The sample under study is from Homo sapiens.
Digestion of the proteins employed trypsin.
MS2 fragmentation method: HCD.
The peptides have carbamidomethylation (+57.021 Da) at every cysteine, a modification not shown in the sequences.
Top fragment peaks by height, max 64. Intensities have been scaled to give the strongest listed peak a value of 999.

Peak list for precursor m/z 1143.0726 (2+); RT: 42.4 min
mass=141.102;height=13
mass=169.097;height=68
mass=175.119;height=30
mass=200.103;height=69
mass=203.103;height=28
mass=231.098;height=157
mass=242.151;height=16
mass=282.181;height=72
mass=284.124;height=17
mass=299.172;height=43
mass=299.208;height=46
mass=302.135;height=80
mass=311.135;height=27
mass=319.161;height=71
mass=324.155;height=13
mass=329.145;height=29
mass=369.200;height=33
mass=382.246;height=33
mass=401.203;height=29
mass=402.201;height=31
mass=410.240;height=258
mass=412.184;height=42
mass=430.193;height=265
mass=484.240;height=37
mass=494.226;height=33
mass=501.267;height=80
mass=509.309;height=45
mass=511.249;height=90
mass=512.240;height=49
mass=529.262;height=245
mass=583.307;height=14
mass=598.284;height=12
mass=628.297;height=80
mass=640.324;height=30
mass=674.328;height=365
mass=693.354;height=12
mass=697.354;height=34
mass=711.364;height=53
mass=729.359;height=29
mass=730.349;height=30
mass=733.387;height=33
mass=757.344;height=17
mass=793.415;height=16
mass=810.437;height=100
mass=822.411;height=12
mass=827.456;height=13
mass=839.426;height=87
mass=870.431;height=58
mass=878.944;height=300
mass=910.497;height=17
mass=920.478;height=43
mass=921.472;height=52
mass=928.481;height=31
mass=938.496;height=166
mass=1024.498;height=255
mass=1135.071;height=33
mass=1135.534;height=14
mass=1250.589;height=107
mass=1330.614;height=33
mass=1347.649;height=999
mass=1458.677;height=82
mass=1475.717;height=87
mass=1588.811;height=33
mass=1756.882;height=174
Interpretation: TEAQVPALQPPEPGLEGAMGHR, confident
Modifications: none
Calculated monoisotopic mass: 2284.1270 Da
Precursor error: +1.6 ppm
Explained intensity: 88%
Protein match: Transmembrane protein PVRIG (PVRIG, Q6DKI7)
Protein's organism: Homo sapiens
Measured neutral mass: 2284.131 Da
Order not fixed by the main ion series: T1-E2, P6-A7, P11-E12, P13-G14, G17-M19, G20-H21
Fragment matches:
y1 175.12
y3 369.20
y6 628.30
y7 757.34
y8 870.43
y10 1024.50
y12 1250.59
y13 1347.65
y13^2 674.33
y14 1475.72
y17 1756.88
y17^2 878.94
y18^2 928.48
b2 231.10
b3 302.14
b4 430.19
b5 529.26
b7 697.35
b8 810.44
b9 938.50
y11-H2O 1135.53
y13-NH3 1330.61
y14-NH3 1458.68
y14-H2O^2 729.36
b3-H2O 284.12
b4-H2O 412.18
b5-H2O 511.25
b5-NH3 512.24
b8-NH3 793.42
b9-H2O 920.48
b9-NH3 921.47
a2 203.10
a4 402.20
a5 501.27
a9 910.50
int. PA-CO 141.10
int. PA 169.10
int. AQ 200.10
int. LQ 242.15
int. PAL 282.18
int. AQV 299.17
int. EAQ-H2O 311.14
int. PPE 324.16
int. EAQ 329.15
int. PALQ 410.24